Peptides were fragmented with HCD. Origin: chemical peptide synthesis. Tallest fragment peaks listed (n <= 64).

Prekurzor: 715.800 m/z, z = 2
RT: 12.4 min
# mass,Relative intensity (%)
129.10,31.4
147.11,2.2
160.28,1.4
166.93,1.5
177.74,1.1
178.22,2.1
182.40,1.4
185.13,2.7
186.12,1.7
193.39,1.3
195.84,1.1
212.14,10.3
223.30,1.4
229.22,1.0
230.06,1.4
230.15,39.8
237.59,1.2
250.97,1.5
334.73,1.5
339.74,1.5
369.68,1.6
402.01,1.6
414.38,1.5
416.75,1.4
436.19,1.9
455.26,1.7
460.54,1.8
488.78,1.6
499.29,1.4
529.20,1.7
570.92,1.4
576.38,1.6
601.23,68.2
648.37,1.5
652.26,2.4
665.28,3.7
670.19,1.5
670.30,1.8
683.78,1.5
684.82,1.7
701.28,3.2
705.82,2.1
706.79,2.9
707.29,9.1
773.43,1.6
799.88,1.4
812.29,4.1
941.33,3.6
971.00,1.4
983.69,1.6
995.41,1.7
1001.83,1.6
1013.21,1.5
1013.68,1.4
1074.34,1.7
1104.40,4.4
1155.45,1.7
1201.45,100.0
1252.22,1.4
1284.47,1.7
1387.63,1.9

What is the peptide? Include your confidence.
TKPYEC[Carbamidomethyl]SEC[Carbamidomethyl]EK (very strong)

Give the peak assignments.
* 129.10 = y1-H2O
* 147.11 = y1
* 212.14 = b2-H2O
* 230.15 = b2
* 436.19 = y3
* 601.23 = y9++
* 652.26 = y5
* 665.28 = y10++
* 706.79 = p-H2O++
* 707.29 = p-NH3++
* 812.29 = y6
* 941.33 = y7
* 995.41 = b8
* 1104.40 = y8
* 1155.45 = b9
* 1201.45 = y9

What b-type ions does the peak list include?
b2, b8 and b9.

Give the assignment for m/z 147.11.
At m/z 147.11 the ion is y1, which denotes the last residue (K), charge 1+.

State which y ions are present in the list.
y1, y3, y5, y6, y7, y8, y9 and y10.